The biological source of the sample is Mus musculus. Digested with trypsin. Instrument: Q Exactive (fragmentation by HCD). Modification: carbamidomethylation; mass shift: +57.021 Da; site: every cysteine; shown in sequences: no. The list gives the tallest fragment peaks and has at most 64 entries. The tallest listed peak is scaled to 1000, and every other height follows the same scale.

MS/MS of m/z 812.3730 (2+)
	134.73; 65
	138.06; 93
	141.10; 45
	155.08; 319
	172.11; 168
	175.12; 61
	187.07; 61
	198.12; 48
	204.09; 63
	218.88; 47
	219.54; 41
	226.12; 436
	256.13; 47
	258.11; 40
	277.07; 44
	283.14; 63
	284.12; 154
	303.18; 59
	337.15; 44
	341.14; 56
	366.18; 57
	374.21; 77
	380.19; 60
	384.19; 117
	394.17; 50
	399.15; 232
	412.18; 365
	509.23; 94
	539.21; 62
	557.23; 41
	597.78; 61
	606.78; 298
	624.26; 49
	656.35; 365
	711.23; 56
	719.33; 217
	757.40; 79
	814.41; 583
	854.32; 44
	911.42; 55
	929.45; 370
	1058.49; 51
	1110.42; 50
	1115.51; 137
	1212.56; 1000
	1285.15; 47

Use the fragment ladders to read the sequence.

In neutral form, the 2+ precursor at m/z 812.3730 has a mass of 1622.731 Da.

y series (read from the C-terminus; start 19.018, water plus a proton):
y1 175.12: +156.10 = R
y(n) 303.18: +128.06 = maybe Q, or A + G; order not shown
y(n) 374.21: +71.03 = A
y(n) 656.35: +282.14 = a stretch that the mass alone does not identify
y(n) 757.40: +101.05 = T
y(n) 814.41: +57.01 = G
y(n) 929.45: +115.04 = a gap consistent with D
y(n) 1058.49: +129.04 = E
y(n) 1115.51: +57.02 = G
y(n) 1212.56: +97.05 = P
Remaining mass between the last y ion and MH+: 411.18 = a stretch that the mass alone does not identify

Start at 1.007 (a proton) and follow the b series from the N-terminus:
b(n) 187.07: +186.06 = maybe W, or A + D, or E + G; order not shown
b(n) 284.12: +97.05 = P
b(n) 341.14: +57.02 = G
b(n) 412.18: +71.04 = A
b(n) 509.23: +97.05 = P

Combined: {186.06}PGAPGE{115.04}GT{282.14}A{128.06}R. These steps give only the mass of each gap.

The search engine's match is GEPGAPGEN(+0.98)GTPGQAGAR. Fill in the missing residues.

GE weighs 186.064, for the gap of 186.06.
N(+0.98) weighs 115.027, for the gap of 115.04.
PGQ weighs 282.133, for the gap of 282.14.
GA weighs 128.059, for the gap of 128.06.
Peptide mass: 1622.728 Da (calculated).

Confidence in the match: 99%
Peak labels: internal-PG = 155.08, y1+ = 175.12, b2+ = 187.07, internal-PGA = 226.12, a3+ = 256.13, internal-PGQ = 283.14, b3+ = 284.12, y3+ = 303.18, b4+ = 341.14, y4+ = 374.21, internal-PGAPG = 380.19, a5+ = 384.19, b5-H2O+ = 394.17, internal-PGEN(+0.98) = 399.15, b5+ = 412.18, b6+ = 509.23, y13-H2O++ = 597.78, y13++ = 606.78, y7+ = 656.35, y16++ = 719.33, y8+ = 757.40, y9+ = 814.41, y10-H2O+ = 911.42, y10+ = 929.45, y11+ = 1058.49, y12+ = 1115.51, y13+ = 1212.56